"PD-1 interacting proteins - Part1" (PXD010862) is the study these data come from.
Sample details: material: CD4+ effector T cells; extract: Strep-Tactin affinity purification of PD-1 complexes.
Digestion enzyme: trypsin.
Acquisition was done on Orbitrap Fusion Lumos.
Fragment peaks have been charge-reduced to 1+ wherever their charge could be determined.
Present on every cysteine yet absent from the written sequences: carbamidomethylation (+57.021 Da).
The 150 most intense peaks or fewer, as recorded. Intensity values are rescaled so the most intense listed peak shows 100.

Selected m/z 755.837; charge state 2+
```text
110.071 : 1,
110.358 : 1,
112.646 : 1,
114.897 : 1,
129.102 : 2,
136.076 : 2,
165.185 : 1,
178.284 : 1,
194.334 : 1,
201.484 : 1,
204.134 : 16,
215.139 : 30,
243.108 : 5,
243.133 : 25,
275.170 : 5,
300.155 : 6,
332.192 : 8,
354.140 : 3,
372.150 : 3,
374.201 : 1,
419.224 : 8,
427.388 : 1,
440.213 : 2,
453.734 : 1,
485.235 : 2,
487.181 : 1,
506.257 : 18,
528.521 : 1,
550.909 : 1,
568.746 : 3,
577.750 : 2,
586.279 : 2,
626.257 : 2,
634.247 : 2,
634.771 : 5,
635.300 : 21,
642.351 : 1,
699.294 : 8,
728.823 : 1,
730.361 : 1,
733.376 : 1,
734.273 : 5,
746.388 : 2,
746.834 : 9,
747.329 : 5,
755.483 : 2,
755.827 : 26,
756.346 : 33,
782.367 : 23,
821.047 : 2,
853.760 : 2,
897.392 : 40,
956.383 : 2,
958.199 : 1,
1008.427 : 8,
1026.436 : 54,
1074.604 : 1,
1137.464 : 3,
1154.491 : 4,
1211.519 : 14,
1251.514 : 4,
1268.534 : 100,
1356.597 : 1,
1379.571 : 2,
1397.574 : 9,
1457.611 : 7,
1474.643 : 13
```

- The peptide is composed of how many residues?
  It contains 15 residues.

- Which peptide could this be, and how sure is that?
    LEGGQEDFESSGAGK (firm, 99%)

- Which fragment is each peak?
    129.102 y1-H2O+
  204.134 y2+
  215.139 a2+
  243.108 GGQ internal
  243.133 b2+
  275.170 y3+
  300.155 b3+
  332.192 y4+
  372.150 EGGQ internal
  419.224 y5+
  485.235 b5+
  506.257 y6+
  568.746 y11-H2O++
  577.750 y11++
  626.257 y13-NH3++
  634.771 y13++
  635.300 y7+
  699.294 y14++
  746.834 prec-H2O++
  747.329 prec-H2O++ 13C
  782.367 y8+
  897.392 y9+
  1008.427 y10-H2O+
  1026.436 y10+
  1137.464 y11-NH3+
  1154.491 y11+
  1211.519 y12+
  1251.514 y13-NH3+
  1268.534 y13+
  1379.571 y14-H2O+
  1397.574 y14+

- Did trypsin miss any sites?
  It has none.

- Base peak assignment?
  m/z 1268.534 is identified as y13+, representing the last 13 residues (GGQEDFESSGAGK), charge 1+.

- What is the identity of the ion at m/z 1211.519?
  The ion at m/z 1211.519 is y12+, corresponding to the last 12 residues (GQEDFESSGAGK), charge 1+.

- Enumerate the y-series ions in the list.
  y2, y3, y4, y5, y6, y7, y8, y9, y10, y11, y12, y13 and y14.